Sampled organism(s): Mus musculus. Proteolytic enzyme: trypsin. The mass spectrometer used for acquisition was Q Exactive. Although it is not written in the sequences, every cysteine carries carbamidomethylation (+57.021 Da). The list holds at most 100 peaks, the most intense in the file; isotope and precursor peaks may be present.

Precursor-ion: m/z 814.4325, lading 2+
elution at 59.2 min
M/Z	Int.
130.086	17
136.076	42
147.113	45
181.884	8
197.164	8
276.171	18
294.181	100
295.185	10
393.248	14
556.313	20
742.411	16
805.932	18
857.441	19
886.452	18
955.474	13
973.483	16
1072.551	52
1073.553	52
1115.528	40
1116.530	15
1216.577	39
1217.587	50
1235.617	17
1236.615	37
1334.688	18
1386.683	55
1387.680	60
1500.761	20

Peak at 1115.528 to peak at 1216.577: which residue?
Subtraction gives 101.049, which matches the residue mass of threonine (T) (101.048).

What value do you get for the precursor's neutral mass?
It is 1626.850 Da, since (m/z − 1.00728) × 2 gives that value.

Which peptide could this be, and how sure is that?
KLGLTEEDSVYVFK
Posterior probability: 99%
Not ruled out: nothing close

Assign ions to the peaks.
* 130.086 = y1-NH3
* 136.076 = immonium Y
* 147.113 = y1
* 276.171 = y2-H2O
* 294.181 = y2
* 295.185 = y2 isotope
* 393.248 = y3
* 556.313 = y4
* 742.411 = y6
* 857.441 = y7
* 886.452 = b8
* 955.474 = b9-H2O
* 973.483 = b9
* 1072.551 = b10
* 1073.553 = b10 isotope
* 1115.528 = y9
* 1116.530 = y9 isotope
* 1216.577 = y10
* 1217.587 = y10 isotope
* 1235.617 = b11
* 1334.688 = b12
* 1386.683 = y12
* 1387.680 = y12 isotope

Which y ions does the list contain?
y1, y2, y3, y4, y6, y7, y9, y10 and y12.

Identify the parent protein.
Calsequestrin-1 (Casq1, O09165), residues 120 to 133.